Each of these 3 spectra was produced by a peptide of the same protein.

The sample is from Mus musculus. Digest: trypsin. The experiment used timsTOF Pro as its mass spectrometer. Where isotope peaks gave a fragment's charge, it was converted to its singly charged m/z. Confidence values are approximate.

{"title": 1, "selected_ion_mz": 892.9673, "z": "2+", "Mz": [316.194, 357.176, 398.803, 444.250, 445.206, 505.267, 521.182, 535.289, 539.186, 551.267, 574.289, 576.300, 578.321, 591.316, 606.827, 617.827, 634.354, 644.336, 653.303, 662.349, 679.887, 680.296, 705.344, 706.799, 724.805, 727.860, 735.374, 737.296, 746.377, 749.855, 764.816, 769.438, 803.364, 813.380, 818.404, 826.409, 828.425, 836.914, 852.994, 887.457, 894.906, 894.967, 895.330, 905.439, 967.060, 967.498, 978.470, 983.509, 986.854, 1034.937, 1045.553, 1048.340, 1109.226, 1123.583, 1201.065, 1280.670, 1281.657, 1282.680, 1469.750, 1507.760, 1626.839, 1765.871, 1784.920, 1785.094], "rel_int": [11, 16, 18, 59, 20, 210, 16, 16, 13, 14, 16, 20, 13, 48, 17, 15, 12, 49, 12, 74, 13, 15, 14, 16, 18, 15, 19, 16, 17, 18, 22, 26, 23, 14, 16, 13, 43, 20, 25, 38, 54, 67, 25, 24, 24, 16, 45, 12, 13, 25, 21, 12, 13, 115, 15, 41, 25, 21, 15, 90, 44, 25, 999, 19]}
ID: TK[hydroxyisobutyryl]QFAPIHAEAPEFI [high, 90%]
Annotated peaks: b3 = 444.250, int. APEF = 445.206, y4 = 505.267, b4-NH3 = 574.289, y5 = 576.300, b4 = 591.316, a5 = 634.354, b5-H2O = 644.336, b5 = 662.349, y6 = 705.344, y13++ = 735.374, b14-H2O++ = 818.404, y10 = 1123.583, b11 = 1280.670, y13 = 1469.750, precursor = 1784.920

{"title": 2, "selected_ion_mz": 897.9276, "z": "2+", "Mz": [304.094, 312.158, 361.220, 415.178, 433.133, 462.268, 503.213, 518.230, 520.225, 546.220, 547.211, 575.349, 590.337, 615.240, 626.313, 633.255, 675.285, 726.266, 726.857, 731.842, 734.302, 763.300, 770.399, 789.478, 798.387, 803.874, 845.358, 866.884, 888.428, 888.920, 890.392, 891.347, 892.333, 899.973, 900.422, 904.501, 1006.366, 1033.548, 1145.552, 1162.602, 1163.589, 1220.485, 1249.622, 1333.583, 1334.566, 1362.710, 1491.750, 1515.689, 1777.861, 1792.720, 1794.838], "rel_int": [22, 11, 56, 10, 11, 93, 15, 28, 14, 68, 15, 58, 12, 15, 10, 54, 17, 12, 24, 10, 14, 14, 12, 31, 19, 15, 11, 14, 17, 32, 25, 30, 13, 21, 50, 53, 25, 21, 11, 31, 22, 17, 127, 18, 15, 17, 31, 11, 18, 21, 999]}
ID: GMDELSEEDK[hydroxyisobutyryl]LTVSR [high, 90%]
Annotated peaks: b3 = 304.094, y3 = 361.220, b4 = 433.133, y4 = 462.268, a5 = 518.230, b5 = 546.220, y5 = 575.349, b6-H2O = 615.240, b6 = 633.255, y6 = 789.478, precursor-H2O++ = 888.920, b8 = 891.347, y7 = 904.501, b9 = 1006.366, y8 = 1033.548, y9-NH3 = 1145.552, y9 = 1162.602, b10 = 1220.485, y10 = 1249.622, b11 = 1333.583, y11 = 1362.710, y12 = 1491.750, b13-H2O = 1515.689, precursor = 1794.838

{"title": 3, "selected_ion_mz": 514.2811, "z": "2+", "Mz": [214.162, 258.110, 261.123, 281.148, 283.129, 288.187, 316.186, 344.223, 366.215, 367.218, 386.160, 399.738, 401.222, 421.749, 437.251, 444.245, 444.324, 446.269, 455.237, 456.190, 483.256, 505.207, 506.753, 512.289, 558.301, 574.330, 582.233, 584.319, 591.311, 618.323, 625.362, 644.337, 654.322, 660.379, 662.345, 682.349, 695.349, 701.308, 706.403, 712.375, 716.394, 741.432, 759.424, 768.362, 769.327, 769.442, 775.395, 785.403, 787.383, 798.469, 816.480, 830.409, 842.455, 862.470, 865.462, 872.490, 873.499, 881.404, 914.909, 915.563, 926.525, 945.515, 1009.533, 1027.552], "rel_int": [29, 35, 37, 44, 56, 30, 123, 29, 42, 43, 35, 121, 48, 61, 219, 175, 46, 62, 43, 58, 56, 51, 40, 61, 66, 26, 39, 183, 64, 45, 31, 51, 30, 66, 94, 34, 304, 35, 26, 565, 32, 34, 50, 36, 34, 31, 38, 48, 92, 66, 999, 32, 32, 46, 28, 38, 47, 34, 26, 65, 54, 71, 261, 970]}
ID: TK[hydroxyisobutyryl]QFAPIH [high, 90%]
Annotated peaks: a2 = 288.187, b2 = 316.186, y3 = 366.215, y4 = 437.251, b3 = 444.245, y7-NH3++ = 455.237, y5 = 584.319, b4 = 591.311, b5-H2O = 644.337, b5 = 662.345, y6-NH3 = 695.349, y6 = 712.375, b7 = 872.490, y7 = 926.525, precursor = 1027.552

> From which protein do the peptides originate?
ATP synthase F(1) complex catalytic subunit beta, mitochondrial (Atp5f1b, P56480).

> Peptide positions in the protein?
TKQFAPIH (160-167), TKQFAPIHAEAPEFI (160-174), GMDELSEEDKLTVSR (442-456).

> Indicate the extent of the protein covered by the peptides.
30 of its 529 residues (6%).